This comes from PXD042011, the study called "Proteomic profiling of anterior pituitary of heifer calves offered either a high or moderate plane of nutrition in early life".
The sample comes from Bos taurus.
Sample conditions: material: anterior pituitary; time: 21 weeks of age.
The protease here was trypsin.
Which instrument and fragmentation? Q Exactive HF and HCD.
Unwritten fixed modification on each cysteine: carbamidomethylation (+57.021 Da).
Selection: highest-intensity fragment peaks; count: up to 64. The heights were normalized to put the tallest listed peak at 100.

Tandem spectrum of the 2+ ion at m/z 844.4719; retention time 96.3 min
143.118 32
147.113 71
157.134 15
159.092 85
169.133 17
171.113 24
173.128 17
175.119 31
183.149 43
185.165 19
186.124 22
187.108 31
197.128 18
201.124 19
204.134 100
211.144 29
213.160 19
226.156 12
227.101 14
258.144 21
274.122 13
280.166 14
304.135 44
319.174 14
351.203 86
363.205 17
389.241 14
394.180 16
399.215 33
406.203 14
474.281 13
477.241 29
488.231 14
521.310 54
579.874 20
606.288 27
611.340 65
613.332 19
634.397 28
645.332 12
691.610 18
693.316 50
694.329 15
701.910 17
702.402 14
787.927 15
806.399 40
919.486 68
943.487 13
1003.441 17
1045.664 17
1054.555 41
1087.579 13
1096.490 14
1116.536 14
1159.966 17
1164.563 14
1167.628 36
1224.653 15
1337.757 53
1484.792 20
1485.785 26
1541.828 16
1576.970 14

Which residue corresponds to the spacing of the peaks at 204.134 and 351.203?
gap=147.069; residue=phenylalanine (F); residue mass=147.068

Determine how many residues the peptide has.
16 residues in total.

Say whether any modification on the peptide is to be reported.
No reportable modification.

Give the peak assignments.
143.118 = a2 | 147.113 = y1 | 171.113 = b2 | 186.124 = y2-H2O | 187.108 = y2-NH3 | 204.134 = y2 | 258.144 = a3 | 351.203 = y3 | 521.310 = y5 | 579.874 = y11++ | 634.397 = y6 | 701.910 = y13++ | 787.927 = y15++ | 1045.664 = y10 | 1054.555 = b10 | 1167.628 = b11 | 1224.653 = b12 | 1337.757 = b13 | 1484.792 = b14 | 1485.785 = b14 iso1 | 1541.828 = b15

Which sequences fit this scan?
IGDEDIGRVVIGLFGK
Est. probability: 0.99
Competing matches: none

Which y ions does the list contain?
y1, y2, y3, y5, y6, y10, y11, y13 and y15.

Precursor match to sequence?
Calculated m/z 844.4725 implies an error of -0.7 ppm.